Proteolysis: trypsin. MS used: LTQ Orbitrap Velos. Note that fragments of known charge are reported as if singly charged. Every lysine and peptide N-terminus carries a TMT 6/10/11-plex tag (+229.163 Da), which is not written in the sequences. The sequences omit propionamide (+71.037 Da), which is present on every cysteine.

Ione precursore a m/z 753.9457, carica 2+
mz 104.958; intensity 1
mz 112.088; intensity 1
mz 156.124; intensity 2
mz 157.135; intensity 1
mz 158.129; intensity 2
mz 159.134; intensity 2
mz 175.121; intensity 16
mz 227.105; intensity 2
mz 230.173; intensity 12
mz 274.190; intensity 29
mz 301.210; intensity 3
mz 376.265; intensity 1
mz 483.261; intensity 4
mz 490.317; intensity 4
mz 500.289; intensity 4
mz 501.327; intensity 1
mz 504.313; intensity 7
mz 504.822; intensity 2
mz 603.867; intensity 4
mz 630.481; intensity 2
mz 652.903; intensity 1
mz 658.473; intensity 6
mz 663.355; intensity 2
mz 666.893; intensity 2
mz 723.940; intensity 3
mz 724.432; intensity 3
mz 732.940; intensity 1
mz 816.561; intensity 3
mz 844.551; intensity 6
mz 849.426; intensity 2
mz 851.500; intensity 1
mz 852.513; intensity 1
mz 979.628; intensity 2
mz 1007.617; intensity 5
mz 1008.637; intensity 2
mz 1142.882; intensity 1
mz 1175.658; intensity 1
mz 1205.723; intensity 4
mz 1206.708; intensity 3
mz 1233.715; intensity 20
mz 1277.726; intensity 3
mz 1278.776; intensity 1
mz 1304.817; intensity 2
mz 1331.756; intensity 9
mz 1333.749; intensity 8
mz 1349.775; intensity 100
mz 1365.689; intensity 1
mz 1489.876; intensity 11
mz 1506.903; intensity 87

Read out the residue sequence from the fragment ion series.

The uncharged mass of the precursor at m/z 753.9457 (2+) is 1505.877 Da.

y ladder, starting at 19.018 for water plus a proton, read from the C-terminus:
y1 175.121: +156.103 = R
y2 274.190: +99.069 = V
y4 500.289: +226.099 = tentatively E + P, order unknown
y5 663.355: +163.066 = Y
y6 849.426: +186.071 = W
Remainder from the last y ion to MH+: 657.46 = tentatively A + K(+229.16), after taking off the terminal +229.16, order unknown

Stepping through the b ions from the N-terminus, beginning from a proton (1.007):
b1 301.210: +300.203 = A with the terminal +229.16
b2 658.473: +357.263 = K(+229.16)
b3 844.551: +186.078 = W
b4 1007.617: +163.066 = Y
b6 1233.715: +226.098 = tentatively E + P, order unknown
The whole peptide (MH+ - H2O) lies 255.16 above the last b ion, matching tentatively R + V, order unknown

Partial sequence: AKWY[gap 226.098]VR.

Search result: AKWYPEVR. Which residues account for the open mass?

Gap 226.098 -> PE (226.095)
Its calculated mass is 1505.876 Da, and the precursor gives 1505.877.

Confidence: high
What each peak is: R-17 immonium at 112.088 | y1 at 175.121 | whole tag at 230.173 | y2 at 274.190 | b1 at 301.210 | y4-17 at 483.261 | y4 at 500.289 | b4^2 at 504.313 | a2 at 630.481 | b2 at 658.473 | y5 at 663.355 | b7^2 at 666.893 | a3 at 816.561 | b3 at 844.551 | y6 at 849.426 | a4 at 979.628 | b4 at 1007.617 | a6 at 1205.723 | b6 at 1233.715 | prec at 1506.903